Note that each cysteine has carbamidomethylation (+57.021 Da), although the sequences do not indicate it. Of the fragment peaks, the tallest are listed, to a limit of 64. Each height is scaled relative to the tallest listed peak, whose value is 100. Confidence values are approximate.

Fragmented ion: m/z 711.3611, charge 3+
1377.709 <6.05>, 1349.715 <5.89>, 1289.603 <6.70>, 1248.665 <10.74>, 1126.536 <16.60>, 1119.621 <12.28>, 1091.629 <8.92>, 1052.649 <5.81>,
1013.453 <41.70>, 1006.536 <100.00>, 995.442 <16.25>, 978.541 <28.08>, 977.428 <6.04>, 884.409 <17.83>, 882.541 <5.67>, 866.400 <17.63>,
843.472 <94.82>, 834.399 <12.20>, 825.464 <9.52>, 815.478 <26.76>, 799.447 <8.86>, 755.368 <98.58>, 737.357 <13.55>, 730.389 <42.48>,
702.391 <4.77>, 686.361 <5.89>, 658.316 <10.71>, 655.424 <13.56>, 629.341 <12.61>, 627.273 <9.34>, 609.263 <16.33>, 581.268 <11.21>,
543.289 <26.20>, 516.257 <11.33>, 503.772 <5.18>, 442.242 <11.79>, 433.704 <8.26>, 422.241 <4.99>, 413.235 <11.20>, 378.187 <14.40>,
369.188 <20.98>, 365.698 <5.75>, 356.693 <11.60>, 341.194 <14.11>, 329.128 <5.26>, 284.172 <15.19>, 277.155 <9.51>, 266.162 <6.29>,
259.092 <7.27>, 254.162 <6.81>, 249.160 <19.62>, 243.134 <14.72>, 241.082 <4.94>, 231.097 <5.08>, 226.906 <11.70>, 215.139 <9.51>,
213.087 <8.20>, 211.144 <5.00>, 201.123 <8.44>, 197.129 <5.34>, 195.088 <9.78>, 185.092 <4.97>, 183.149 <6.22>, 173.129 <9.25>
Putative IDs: {"RPDFLTLYIEEPDTTGHK": "very high"}
Modified residues: none
Formula: C96H146N24O31
Share of listed intensity explained: 88%
Bond coverage: 15 of 17
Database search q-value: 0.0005
Neutral mass: 2131.061 Da
Residues whose order the peaks leave open: R1-P2, H17-K18
Peaks accounted for:
* 185.092 = int. PD-CO
* 195.088 = int. GH
* 197.129 = int. LT-H2O
* 213.087 = int. PD
* 215.139 = int. LT
* 231.097 = int. EE-CO
* 241.082 = int. EE-H2O
* 243.134 = int. IE
* 249.160 = int. LY-CO
* 254.162 = b2
* 259.092 = int. EE
* 266.162 = y2-H2O
* 277.155 = int. LY
* 284.172 = y2
* 341.194 = y3
* 356.693 = b6-H2O++
* 365.698 = b6++
* 369.188 = b3
* 378.187 = y7++
* 413.235 = b7-H2O++
* 422.241 = b7++
* 433.704 = y8-H2O++
* 442.242 = y4
* 503.772 = b8++
* 516.257 = b4
* 543.289 = y5
* 609.263 = int. PDTTGH
* 629.341 = b5
* 658.316 = y6
* 702.391 = a6
* 730.389 = b6
* 737.357 = y7-H2O
* 755.368 = y7
* 815.478 = a7
* 825.464 = b7-H2O
* 843.472 = b7
* 866.400 = y8-H2O
* 884.409 = y8
* 978.541 = a8
* 995.442 = y9-H2O
* 1006.536 = b8
* 1013.453 = y9
* 1091.629 = a9
* 1119.621 = b9
* 1126.536 = y10
* 1248.665 = b10
* 1289.603 = y11
* 1349.715 = a11
* 1377.709 = b11

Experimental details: Proteins were cut into peptides with trypsin. Instrument used: Orbitrap Exploris 480. Fragmentation used: HCD.